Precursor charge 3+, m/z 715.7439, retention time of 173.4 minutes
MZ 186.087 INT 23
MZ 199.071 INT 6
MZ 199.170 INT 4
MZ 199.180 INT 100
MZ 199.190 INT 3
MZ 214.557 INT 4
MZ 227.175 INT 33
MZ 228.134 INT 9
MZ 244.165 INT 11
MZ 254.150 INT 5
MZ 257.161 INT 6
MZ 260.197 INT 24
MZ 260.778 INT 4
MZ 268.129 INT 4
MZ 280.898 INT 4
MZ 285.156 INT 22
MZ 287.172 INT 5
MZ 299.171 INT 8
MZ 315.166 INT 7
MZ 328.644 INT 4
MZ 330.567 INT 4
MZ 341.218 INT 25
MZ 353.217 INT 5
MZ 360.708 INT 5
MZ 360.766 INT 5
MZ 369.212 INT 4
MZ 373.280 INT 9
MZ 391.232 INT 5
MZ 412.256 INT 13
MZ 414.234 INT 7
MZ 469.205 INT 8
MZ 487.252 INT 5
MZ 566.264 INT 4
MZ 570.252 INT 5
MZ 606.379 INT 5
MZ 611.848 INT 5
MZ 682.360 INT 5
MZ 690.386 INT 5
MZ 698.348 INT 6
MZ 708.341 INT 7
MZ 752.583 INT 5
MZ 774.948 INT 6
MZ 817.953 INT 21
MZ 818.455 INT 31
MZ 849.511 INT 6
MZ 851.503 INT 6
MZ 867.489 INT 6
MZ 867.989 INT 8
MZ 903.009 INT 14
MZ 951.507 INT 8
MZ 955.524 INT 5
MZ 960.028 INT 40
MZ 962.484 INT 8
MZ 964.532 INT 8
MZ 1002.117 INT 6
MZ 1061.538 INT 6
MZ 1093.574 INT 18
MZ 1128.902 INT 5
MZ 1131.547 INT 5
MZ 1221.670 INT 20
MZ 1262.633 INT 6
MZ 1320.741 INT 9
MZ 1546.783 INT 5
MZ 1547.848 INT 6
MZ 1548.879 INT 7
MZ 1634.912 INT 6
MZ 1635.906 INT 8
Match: LINAVSGGLVKEDFESLILK
Reliability: 0.99
Mass error: +0.3 ppm | Explained intensity: 67% | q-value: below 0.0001 | Organism: Chlorobaculum tepidum | Observed mass: 2144.210 Da | Order not shown by the fragments: S6-L9, F14-L17, L19-K20
Peak labels:
* 186.09 = internal NA
* 199.18 = a2
* 227.18 = b2
* 228.13 = internal IN
* 260.20 = y2
* 285.16 = internal NAV
* 299.17 = internal INA
* 315.17 = internal AVSG
* 341.22 = b3
* 373.28 = y3
* 412.26 = b4
* 817.95 = y15²⁺
* 818.46 = y15²⁺+i
* 849.51 = y7
* 867.49 = y16²⁺
* 867.99 = y16²⁺+i
* 903.01 = y17²⁺
* 951.51 = y18-NH3²⁺
* 960.03 = y18²⁺
* 964.53 = y8
* 1093.57 = y9
* 1221.67 = y10
* 1320.74 = y11
* 1634.91 = y15
* 1635.91 = y15+i

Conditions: The sample analysed here came from Chlorobaculum tepidum TLS. The sample: material: whole cell lysate; time: 40 hours post incubation. Protease for the digest: trypsin. MS/MS fragmentation: HCD.